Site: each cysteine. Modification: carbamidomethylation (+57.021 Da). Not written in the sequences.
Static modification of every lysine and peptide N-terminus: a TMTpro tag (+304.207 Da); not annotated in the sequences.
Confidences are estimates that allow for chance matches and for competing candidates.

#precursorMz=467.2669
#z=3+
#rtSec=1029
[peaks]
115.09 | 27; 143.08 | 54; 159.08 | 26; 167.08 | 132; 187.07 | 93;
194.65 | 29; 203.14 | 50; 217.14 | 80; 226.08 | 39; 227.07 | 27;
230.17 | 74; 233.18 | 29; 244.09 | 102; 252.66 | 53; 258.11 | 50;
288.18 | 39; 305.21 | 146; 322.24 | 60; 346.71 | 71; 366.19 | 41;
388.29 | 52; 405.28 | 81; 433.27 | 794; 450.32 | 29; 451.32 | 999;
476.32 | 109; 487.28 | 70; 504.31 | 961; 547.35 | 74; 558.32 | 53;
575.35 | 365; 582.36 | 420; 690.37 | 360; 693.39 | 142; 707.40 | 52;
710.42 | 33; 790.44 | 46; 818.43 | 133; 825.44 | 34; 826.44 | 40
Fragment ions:
- y1 +K, 451.32
- y2 +M, 582.36
- y3 +Q, 710.42
- y4 +D, 825.44
- b1 +Q, 433.27
- b2 +A, 504.31
- b3 +A, 575.35
- b4 +D, 690.37
- b5 +Q, 818.43
- y3-17, 693.39
- b2-17, 487.28
- b3-17, 558.32
- a1, 405.28
- a2, 476.32
- a3, 547.35
- a5, 790.44
- int AA-28, 115.09
- int AA, 143.08
- int AD-28, 159.08
- int AD, 187.07
- int DQ, 244.09
- int AAD, 258.11
- intact tag, 305.21
Suggested sequence: QAADQMK 0.99
Modifications: only the fixed ones; Formula: C47[13C]14H104N12[15N]4O18S; Monoisotopic mass: 1398.7786 Da; Matched intensity: 85%; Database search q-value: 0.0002

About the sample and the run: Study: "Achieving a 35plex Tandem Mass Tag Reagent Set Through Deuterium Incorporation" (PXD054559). The sample originates from Homo sapiens. Conditions of this sample: material: cells. The enzyme used for digestion was trypsin. Ions fragmented via HCD.